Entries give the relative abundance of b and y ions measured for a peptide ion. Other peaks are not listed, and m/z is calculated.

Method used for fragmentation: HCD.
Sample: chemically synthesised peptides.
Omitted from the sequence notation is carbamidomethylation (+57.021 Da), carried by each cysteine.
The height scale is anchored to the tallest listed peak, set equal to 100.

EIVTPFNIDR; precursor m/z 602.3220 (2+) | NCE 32
<peaks>
> 175.119,13 "y1"
> 243.134,33 "b2"
> 290.146,3 "y2"
> 342.202,8 "b3"
> 381.201,34 "y6++"
> 403.230,3 "y3"
> 431.725,10 "y7++"
> 443.250,3 "b4"
> 517.273,10 "y4"
> 664.341,11 "y5"
> 761.394,100 "y6"
> 862.442,41 "y7"
> 961.510,39 "y8"
</peaks>

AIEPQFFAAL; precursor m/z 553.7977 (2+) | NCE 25
<peaks>
> 132.102,100 "y1"
> 185.128,55 "b2"
> 203.139,89 "y2"
> 274.176,18 "y3"
> 314.171,28 "b3"
> 421.245,27 "y4"
> 539.282,9 "b5"
> 568.313,12 "y5"
> 686.351,35 "b6"
> 793.424,42 "y7"
> 833.419,39 "b7"
> 904.456,90 "b8"
> 922.467,6 "y8"
> 975.493,66 "b9"
</peaks>

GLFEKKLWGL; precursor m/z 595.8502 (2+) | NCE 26
<peaks>
> 132.102,9 "y1"
> 171.113,17 "b2"
> 189.123,11 "y2"
> 318.181,13 "b3"
> 375.203,13 "y3"
> 447.224,8 "b4"
> 501.792,32 "b8++"
> 510.797,100 "y8++"
> 530.303,12 "b9++"
> 567.340,13 "y9++"
> 616.382,16 "y5"
> 703.414,6 "b6"
> 744.477,27 "y6"
> 816.498,23 "b7"
> 873.519,30 "y7"
> 1002.577,11 "b8"
> 1020.588,33 "y8"
> 1059.599,3 "b9"
</peaks>

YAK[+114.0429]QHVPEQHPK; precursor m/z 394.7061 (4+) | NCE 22
<peaks>
> 147.113,3 "y1"
> 235.108,8 "b2"
> 244.166,25 "y2"
> 255.145,9 "y4++"
> 324.507,4 "y8+++"
> 356.514,3 "b8+++"
> 368.193,100 "y6++"
> 371.685,33 "b5++"
> 381.224,6 "y3"
> 417.727,12 "y7++"
> 421.219,22 "b6++"
> 444.886,7 "b10+++"
> 447.906,15 "y10+++"
> 471.585,28 "y11+++"
> 477.246,4 "b3"
> 486.257,5 "y8++"
> 509.283,5 "y4"
> 534.267,16 "b8++"
> 550.286,2 "y9++"
> 598.296,11 "b9++"
> 605.304,4 "b4"
> 638.326,8 "y5"
> 735.378,40 "y6"
> 742.363,14 "b5"
> 841.432,5 "b6"
</peaks>

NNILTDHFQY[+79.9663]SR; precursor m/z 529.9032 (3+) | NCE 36
<peaks>
> 175.119,24 "y1"
> 229.093,57 "b2"
> 253.094,19 "y3++"
> 342.177,11 "b3"
> 459.187,72 "y6++"
> 505.181,25 "y3"
> 516.700,26 "y7++"
> 567.224,57 "y8++"
> 623.766,69 "y9++"
> 633.239,49 "y4"
> 680.308,10 "y10++"
> 780.308,100 "y5"
> 917.367,25 "y6"
> 1032.393,17 "y7"
> 1133.441,15 "y8"
</peaks>

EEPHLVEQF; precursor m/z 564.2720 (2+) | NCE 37
<peaks>
> 166.086,100 "y1"
> 259.092,10 "b2"
> 294.145,4 "y2"
> 493.204,26 "b4"
> 606.288,28 "b5"
> 705.357,20 "b6"
> 834.399,14 "b7"
</peaks>

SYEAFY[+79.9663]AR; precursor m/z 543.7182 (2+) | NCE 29
<peaks>
> 175.119,6 "y1"
> 246.156,7 "y2"
> 251.103,47 "b2"
> 318.631,15 "y4++"
> 354.149,2 "y5++"
> 380.145,18 "b3"
> 451.182,4 "b4"
> 489.186,25 "y3"
> 500.202,2 "y7++"
> 636.254,55 "y4"
> 707.291,100 "y5"
> 836.334,69 "y6"
> 999.397,2 "y7"
</peaks>

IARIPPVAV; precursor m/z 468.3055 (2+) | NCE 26
<peaks>
> 118.086,24 "y1"
> 189.123,52 "y2"
> 276.187,26 "b5++"
> 324.713,50 "b6++"
> 341.230,5 "b3"
> 374.247,11 "b7++"
> 385.245,2 "y4"
> 409.766,21 "b8++"
> 454.314,7 "b4"
> 482.297,6 "y5"
> 551.366,3 "b5"
> 747.488,100 "b7"
> 751.482,2 "y7"
> 818.525,43 "b8"
> 822.520,3 "y8"
</peaks>

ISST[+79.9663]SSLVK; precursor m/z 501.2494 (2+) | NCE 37
<peaks>
> 147.113,76 "y1"
> 201.123,77 "b2"
> 246.181,58 "y2"
> 288.155,17 "b3"
> 359.265,35 "y3"
> 444.707,6 "y8++"
> 446.297,39 "y4"
> 533.329,100 "y5"
> 801.375,12 "y7"
> 888.407,93 "y8"
</peaks>

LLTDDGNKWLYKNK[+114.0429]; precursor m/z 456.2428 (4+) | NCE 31
<peaks>
> 227.175,88 "b2"
> 261.156,55 "y1"
> 328.223,6 "b3"
> 333.682,4 "y4++"
> 375.199,47 "y2"
> 403.224,9 "y8+++"
> 483.258,4 "b12+++"
> 503.294,47 "y3"
> 532.599,9 "y12+++"
> 547.311,6 "y7++"
> 604.333,54 "y8++"
> 632.844,32 "y9++"
> 666.357,78 "y4"
> 690.357,72 "y10++"
> 747.870,100 "y11++"
> 779.441,43 "y5"
> 798.394,83 "y12++"
> 965.520,27 "y6"
> 1043.516,9 "b9"
</peaks>

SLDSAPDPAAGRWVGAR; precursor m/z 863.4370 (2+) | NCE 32
<peaks>
> 175.119,4 "y1"
> 201.123,2 "b2"
> 316.150,2 "b3"
> 520.791,100 "y10++"
> 588.325,1 "y5"
> 626.831,2 "y12++"
> 662.349,1 "y13++"
> 705.865,16 "y14++"
> 1040.575,3 "y10"
</peaks>

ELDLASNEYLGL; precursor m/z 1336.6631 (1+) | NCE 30
<peaks>
> 358.161,79 "b3"
> 471.245,32 "b4"
> 542.282,40 "b5"
> 629.314,16 "b6"
> 743.357,24 "b7"
> 872.400,100 "b8"
> 1035.463,27 "b9"
> 1148.547,18 "b10"
</peaks>

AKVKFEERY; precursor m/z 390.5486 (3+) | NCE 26
<peaks>
> 182.081,1 "y1"
> 200.139,9 "b2"
> 287.689,3 "b5++"
> 299.208,3 "b3"
> 338.182,2 "y2"
> 372.172,4 "y5++"
> 427.303,2 "b4"
> 436.219,32 "y6++"
> 467.225,14 "y3"
> 485.753,100 "y7++"
> 549.801,45 "y8++"
> 596.267,15 "y4"
> 743.336,39 "y5"
> 871.431,6 "y6"
> 970.499,2 "y7"
</peaks>